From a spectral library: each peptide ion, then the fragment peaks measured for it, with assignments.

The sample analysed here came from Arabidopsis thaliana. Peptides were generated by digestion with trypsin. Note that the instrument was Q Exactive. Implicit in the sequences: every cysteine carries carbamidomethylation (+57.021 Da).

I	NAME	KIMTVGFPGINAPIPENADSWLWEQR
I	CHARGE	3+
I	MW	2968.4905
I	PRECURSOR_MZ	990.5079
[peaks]
210.026(12)
211.144(3) [PI internal]
227.103(12) [PE internal]
268.166(3) [PGI internal]
283.140(3) [NAP internal]
303.178(15) [y2]
340.115(2)
341.147(11) [PEN internal]
382.208(11) [PGIN internal]
412.184(6) [PENA internal]
432.220(16) [y3]
436.219(3)
453.246(15) [PGINA internal]
527.208(10) [PENAD internal]
550.297(3) [PGINAP internal]
555.331(3) [b5-H2O]
573.346(7) [b5]
579.819(3) [b11^2]
614.243(2) [PENADS internal]
615.341(12) [b12^2]
618.299(25) [y4]
649.869(3)
657.336(4)
663.385(10)
663.868(3) [b13^2]
664.380(3)
731.386(15) [y5]
749.441(4) [a7]
756.848(6) [y12-H2O^2]
757.347(6) [y12-NH3^2]
759.422(4) [b7-H2O]
765.854(44) [y12^2]
777.436(26) [b7]
870.922(2) [y14^2]
871.428(4) [y14^2 isotope]
913.410(4)
917.463(12) [y6]
931.510(9) [b9]
938.477(3)
1004.497(25) [y7]
1044.594(12) [b10]
1097.036(4) [y19^2]
1097.551(5)
1119.525(22) [y8]
1158.636(7) [b11]
1159.623(3)
1166.599(3)
1190.562(12) [y9]
1193.075(3)
1212.651(4) [b12-NH3]
1229.678(24) [b12]
1304.605(22) [y10]
1326.708(3)
1411.820(4) [a14]
1422.787(4) [b14-NH3]
1423.771(3)
1433.649(8) [y11]
1439.813(32) [b14]
1444.626(3)
1513.669(6) [y12-NH3]
1530.701(100) [y12]
1643.783(4) [y13]
1723.826(3) [y14-NH3]
1740.837(24) [y14]
Assignment confidence: 99%

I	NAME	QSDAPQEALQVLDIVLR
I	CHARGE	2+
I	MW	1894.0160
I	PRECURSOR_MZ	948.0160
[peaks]
134.993(5)
136.076(18)
141.386(4)
159.091(6)
175.119(15) [y1]
178.054(11)
188.103(4) [a2]
198.125(7) [PQ-CO internal]
199.109(5)
210.025(44)
216.098(8) [b2]
226.119(22) [PQ internal]
227.104(6)
239.029(5)
245.077(5)
276.635(4)
288.202(11) [y2]
296.088(8)
313.115(14) [b3-H2O]
314.098(14) [b3-NH3]
331.126(16) [b3]
355.162(25) [PQE internal]
356.157(8)
384.150(21) [b4-H2O]
387.271(17) [y3]
399.233(4)
402.161(18) [b4]
426.198(20) [APQE internal]
500.354(21) [y4]
615.383(13) [y5]
728.470(25) [y6]
738.924(13) [y13-NH3^2]
739.289(6) [b7-NH3]
747.437(38) [y13^2]
766.338(6)
810.330(8) [b8-NH3]
827.532(29) [y7]
876.358(5)
930.475(6)
939.007(36) [precursor-H2O^2]
940.436(5) [b9]
955.594(31) [y8]
1068.680(35) [y9]
1139.717(43) [y10]
1182.590(6)
1268.760(28) [y11]
1396.819(15) [y12]
1397.781(6)
1493.865(100) [y13]
1531.714(9)
1564.906(7) [y14]
1679.936(7) [y15]
Assignment confidence: 99%

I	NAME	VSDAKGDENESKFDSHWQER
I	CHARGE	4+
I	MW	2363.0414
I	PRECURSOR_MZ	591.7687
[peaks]
175.072(8) [SD-CO internal]
175.119(28) [y1]
176.020(12)
178.053(40)
187.109(25) [b2]
200.141(9) [AK internal]
201.124(8)
203.067(18) [SD internal]
208.073(9)
210.026(57)
211.010(38)
212.040(10)
216.135(9) [SK internal]
225.098(14) [SH internal]
229.065(8)
257.125(7)
284.125(10) [b3-H2O]
302.137(9) [b3]
304.162(8) [y2]
328.164(7)
363.051(36)
378.183(18) [y5^2]
381.058(8)
421.698(60) [y6^2]
432.221(41) [y3]
440.880(11)
552.748(27) [y8^2]
554.291(9)
556.068(44)
565.258(9)
567.250(23)
567.503(10)
574.079(16)
574.248(9)
608.288(11) [y9-NH3^2]
616.268(8)
616.796(17) [y9^2]
618.300(100) [y4]
621.936(15) [y15^3]
631.363(10)
638.240(23)
653.270(11)
653.774(13)
660.314(28) [y10^2]
664.634(16) [y16^3]
688.312(27) [y17^3]
726.652(15) [y18^3]
726.993(21) [y18^3 isotope]
750.336(10)
755.356(14) [y5]
755.667(44) [y19^3]
755.999(80) [y19^3 isotope]
761.844(11) [b14^2]
785.306(23)
842.392(31) [y6]
846.866(9)
856.354(21)
932.401(65) [y15^2]
957.418(20) [y7]
996.956(11)
1104.494(28) [y8]
1221.559(9)
1693.839(11)
1854.877(9)
Assignment confidence: 99%

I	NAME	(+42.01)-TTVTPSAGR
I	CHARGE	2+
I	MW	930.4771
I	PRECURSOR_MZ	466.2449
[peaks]
68.231(6)
68.235(5)
68.469(4)
70.066(13) [immonium P]
72.082(44) [immonium V]
74.061(29) [immonium T]
84.045(3)
84.082(11)
86.097(15)
91.058(5)
97.896(4)
101.071(2)
102.055(3)
110.072(5)
120.081(4)
126.055(3)
129.102(15)
130.086(3)
136.077(3)
147.113(4)
171.113(3) [TP-CO internal]
173.129(26) [TV-CO internal]
175.119(8) [y1]
181.098(3) [TP-H2O internal]
183.077(4)
187.144(3)
188.014(4)
199.108(3) [TP internal]
201.124(25) [TV internal]
209.092(19)
227.103(52) [b2-H2O]
236.033(7)
244.135(19) [y5^2]
245.113(8) [b2]
254.151(2)
280.166(21) [VTP-H2O internal]
285.654(5) [y6-H2O^2]
294.658(7) [y6^2]
298.176(7) [VTP internal]
302.171(12) [TVT internal]
308.161(6)
312.067(3)
316.186(5) [a3]
326.171(21) [b3-H2O]
335.188(5) [y7-H2O^2]
344.182(12) [b3]
345.012(3)
361.027(16)
363.024(32)
385.711(8) [y8-H2O^2]
390.211(7) [y4]
409.207(7)
427.230(6)
433.085(24)
445.228(7) [b4]
448.236(4)
449.118(3)
469.249(2) [y5-H2O]
470.239(4) [y5-NH3]
487.263(100) [y5]
544.285(15)
570.300(3) [y6-H2O]
588.312(65) [y6]
687.378(11) [y7]
Assignment confidence: 99%